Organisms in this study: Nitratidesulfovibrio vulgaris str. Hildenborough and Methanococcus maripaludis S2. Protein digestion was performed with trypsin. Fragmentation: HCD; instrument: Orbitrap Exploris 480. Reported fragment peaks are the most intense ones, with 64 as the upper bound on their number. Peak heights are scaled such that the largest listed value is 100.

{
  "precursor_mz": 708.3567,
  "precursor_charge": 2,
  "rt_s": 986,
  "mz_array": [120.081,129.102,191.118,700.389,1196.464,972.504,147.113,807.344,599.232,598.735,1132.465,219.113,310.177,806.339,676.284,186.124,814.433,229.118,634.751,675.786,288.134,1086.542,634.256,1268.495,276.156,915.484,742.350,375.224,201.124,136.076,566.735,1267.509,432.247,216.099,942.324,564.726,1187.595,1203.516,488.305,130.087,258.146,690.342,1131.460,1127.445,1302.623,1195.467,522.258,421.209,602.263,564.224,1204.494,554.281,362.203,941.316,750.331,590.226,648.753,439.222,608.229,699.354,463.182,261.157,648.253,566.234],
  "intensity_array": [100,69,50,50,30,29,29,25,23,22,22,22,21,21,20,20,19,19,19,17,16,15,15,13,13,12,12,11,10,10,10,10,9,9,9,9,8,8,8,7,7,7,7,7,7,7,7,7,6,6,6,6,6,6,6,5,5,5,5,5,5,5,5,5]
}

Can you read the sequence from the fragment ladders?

The neutral mass is 1414.699 Da for the 2+ precursor at m/z 708.3567.

Reading the y ions from the C-terminus, with water plus a proton (19.018) as the start:
y1 147.113: +128.095 = K
y2 276.156: +129.043 = E
y3 375.224: +99.068 = V
y4 488.305: +113.081 = L/I
y6 700.389: +212.084 = a gap that may be D + P (this step gives no order)
y7 814.433: +114.044 = N
y8 915.484: +101.051 = T
y9 972.504: +57.020 = G
y10 1086.542: +114.038 = N
y11 1187.595: +101.053 = T
y12 1302.623: +115.028 = D
Last y ion to whole peptide (MH+): 113.08 = L/I

These steps get as far as LDTNGTN{212.084}LVEK, leaving the gaps open. Read L as L or I.

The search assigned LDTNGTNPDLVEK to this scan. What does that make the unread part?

PD accounts for the 212.084 gap (calc. 212.080).
Calculated mass 1414.694 Da; observed 1414.699 Da.

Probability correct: 99%
Interpreted peaks: y(1)-H2O+ at 129.102, y(1)-NH3+ at 130.087, y(1)+ at 147.113, a(2)+ at 201.124, b(2)+ at 229.118, y(2)-H2O+ at 258.146, y(2)+ at 276.156, y(3)+ at 375.224, y(4)+ at 488.305, PDLVE internal at 554.281, parent-H2O++ at 699.354, y(6)+ at 700.389, y(7)+ at 814.433, y(8)+ at 915.484, y(9)+ at 972.504, y(10)+ at 1086.542, y(11)+ at 1187.595, y(12)+ at 1302.623